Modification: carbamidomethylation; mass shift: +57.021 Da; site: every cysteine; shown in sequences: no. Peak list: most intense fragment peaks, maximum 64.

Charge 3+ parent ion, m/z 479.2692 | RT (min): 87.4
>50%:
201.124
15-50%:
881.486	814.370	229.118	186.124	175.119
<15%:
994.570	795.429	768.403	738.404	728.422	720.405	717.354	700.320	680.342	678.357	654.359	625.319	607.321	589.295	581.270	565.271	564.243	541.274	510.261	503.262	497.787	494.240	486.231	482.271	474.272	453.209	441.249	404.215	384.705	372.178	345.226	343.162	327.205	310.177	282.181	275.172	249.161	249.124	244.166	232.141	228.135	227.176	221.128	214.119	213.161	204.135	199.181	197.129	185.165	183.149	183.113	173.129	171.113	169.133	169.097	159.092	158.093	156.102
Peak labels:
| m/z | ion |
|---|---|
| 204.135 | y2 +GK |
| 275.172 | y3 +A |
| 404.215 | y4 +E |
| 541.274 | y5 +H |
| 654.359 | y6 +L |
| 768.403 | y7 +N |
| 384.705 | y7²⁺ |
| 881.486 | y8 +L |
| 441.249 | y8²⁺ |
| 994.570 | y9 +I |
| 497.787 | y9²⁺ |
| 229.118 | b2 +DL |
| 343.162 | b3 +N |
| 186.124 | y2-H2O |
| 201.124 | a2 |
| 327.205 | LNV internal |
| 494.240 | NLHE internal |
Peptide: DLNVILNLHEAGK
ID confidence: 0.99
Modifications: none | Formula: C63H106N18O20 | Error: +1.9 ppm | Share of listed intensity explained: 47% | Bonds covered: 10 of 12 | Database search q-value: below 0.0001 | Source protein: Tryptophan--tRNA ligase, cytoplasmic (A0A8R1WEP8) | Residues: 75-87 | Protein's organism: Bombyx mori | Precursor neutral mass: 1434.786 Da | Stretches of unproven order: D1-L2, G12-K13

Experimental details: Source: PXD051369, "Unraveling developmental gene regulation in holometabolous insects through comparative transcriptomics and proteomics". Sampled organism(s): Bombyx mori. Recorded for this sample: material: whole animal; time: pupa, day 3 post-pupation; stage: pupa. Cleavage enzyme: trypsin. Setup: Orbitrap Exploris 480, HCD.